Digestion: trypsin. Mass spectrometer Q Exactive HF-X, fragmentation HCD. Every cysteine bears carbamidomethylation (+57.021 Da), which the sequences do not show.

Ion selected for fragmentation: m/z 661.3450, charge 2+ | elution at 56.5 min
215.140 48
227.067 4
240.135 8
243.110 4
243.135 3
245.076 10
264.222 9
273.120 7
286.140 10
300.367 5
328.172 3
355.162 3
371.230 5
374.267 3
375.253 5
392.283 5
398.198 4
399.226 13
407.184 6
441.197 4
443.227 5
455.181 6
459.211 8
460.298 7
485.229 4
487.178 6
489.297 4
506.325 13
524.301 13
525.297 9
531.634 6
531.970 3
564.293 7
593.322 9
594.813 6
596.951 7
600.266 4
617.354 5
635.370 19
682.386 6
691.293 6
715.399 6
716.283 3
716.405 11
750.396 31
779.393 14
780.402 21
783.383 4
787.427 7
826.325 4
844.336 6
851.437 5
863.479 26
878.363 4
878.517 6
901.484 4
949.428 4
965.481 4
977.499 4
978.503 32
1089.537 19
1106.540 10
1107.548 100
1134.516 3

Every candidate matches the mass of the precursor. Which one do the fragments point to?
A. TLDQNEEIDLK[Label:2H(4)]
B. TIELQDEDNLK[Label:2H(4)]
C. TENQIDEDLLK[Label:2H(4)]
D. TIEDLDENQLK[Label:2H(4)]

D - TIEDLDENQLK[Label:2H(4)].

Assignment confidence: 0.99
Matched peaks:
215.140 → b2
227.067 → int ED-H2O
243.110 → int NQ
243.135 → int IE
245.076 → int ED
264.222 → y2
375.253 → y3-NH3
392.283 → y3
441.197 → b4-H2O
459.211 → b4
487.178 → int DENQ
489.297 → y4-NH3
506.325 → y4
617.354 → y5-H2O
635.370 → y5
750.396 → y6
863.479 → y7
978.503 → y8
1089.537 → y9-H2O
1107.548 → y9